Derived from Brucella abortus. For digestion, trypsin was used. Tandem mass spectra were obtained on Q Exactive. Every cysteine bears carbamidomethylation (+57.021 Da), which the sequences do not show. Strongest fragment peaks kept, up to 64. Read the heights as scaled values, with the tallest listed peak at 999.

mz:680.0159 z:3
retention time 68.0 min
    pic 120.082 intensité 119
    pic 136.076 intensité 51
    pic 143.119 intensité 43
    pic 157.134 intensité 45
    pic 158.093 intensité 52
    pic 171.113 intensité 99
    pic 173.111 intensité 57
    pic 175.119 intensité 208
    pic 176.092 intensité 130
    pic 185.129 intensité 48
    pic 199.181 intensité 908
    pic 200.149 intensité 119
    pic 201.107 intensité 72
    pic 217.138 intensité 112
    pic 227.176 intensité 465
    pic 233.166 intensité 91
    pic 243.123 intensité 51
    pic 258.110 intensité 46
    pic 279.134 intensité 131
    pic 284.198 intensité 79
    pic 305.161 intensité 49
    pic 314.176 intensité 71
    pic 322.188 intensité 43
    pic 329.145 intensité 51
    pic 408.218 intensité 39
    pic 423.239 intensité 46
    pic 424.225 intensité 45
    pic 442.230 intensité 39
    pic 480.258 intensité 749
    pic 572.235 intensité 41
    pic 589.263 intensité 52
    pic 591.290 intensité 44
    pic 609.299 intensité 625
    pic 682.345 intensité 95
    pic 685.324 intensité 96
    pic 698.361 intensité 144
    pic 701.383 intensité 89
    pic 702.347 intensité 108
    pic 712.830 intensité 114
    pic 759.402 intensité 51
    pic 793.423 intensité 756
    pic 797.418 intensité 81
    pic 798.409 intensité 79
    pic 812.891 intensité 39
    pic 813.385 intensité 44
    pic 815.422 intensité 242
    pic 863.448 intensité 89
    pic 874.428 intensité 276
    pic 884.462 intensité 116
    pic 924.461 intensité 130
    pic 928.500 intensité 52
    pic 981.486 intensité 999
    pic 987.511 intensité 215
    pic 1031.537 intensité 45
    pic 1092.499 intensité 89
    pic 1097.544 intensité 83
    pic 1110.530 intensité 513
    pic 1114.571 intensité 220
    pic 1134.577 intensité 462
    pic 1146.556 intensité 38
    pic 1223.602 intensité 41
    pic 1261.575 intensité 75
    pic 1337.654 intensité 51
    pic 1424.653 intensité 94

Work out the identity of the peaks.
175.119 is y1 +R, 322.188 is y2 +F, 423.239 is y3 +T, 480.258 is y4 +G, 609.299 is y5 +E, 793.423 is y7 +IA, 924.461 is y8 +M, 981.486 is y9 +G, 1110.530 is y10 +E, 1223.602 is y11 +L, 1337.654 is y12 +N, 227.176 is b2 +II, 701.383 is b7, 815.422 is b8 +N, 1114.571 is b11 +LEG, 158.093 is y1-NH3, 305.161 is y2-NH3, 591.290 is y5-H2O, 797.418 is b8-H2O, 1097.544 is b11-NH3, 199.181 is a2, 157.134 is internal IA-CO, 185.129 is internal IA, 258.110 is internal AEG, 120.082 is imm(F)

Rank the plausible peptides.
IISSTAQNLEGMIAEGTFR 99%

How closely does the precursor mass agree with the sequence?
Against the calculated m/z of 680.0140, the error is +2.8 ppm.

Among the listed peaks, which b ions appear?
b2, b7, b8 and b11.